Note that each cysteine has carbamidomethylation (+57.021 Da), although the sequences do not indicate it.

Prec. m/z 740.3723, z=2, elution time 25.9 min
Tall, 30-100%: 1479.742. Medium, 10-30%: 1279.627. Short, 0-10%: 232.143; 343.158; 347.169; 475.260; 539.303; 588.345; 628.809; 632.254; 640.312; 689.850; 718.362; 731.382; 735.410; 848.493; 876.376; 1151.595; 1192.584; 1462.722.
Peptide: TVSDNDLFLKN[Deamidated]GR (confidence 98%)
PTMs: deamidation on N11
Precursor mass error: -4.4 ppm
From protein: TonB-dependent receptor (CCNA_01830, A0A0H3CAE7)
Taxon: Caulobacter vibrioides
Measured neutral mass: 1478.730 Da
Order not fixed by the main ion series: D4-D6, G12-R13
Labelled peaks: 232.143 y2; 343.158 NDL internal; 347.169 y3; 475.260 y4; 588.345 y5; 632.254 b6; 640.312 y11^2; 689.850 y12^2; 731.382 parent-H2O^2; 735.410 y6; 848.493 y7; 1192.584 y10; 1279.627 y11; 1479.742 parent

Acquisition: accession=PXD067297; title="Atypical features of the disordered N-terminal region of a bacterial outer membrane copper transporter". Species of origin: Caulobacter vibrioides NA1000. Experimental condition: strain: NA1000; medium: PYE. Protein digestion was performed with trypsin. Instrument = timsTOF Pro.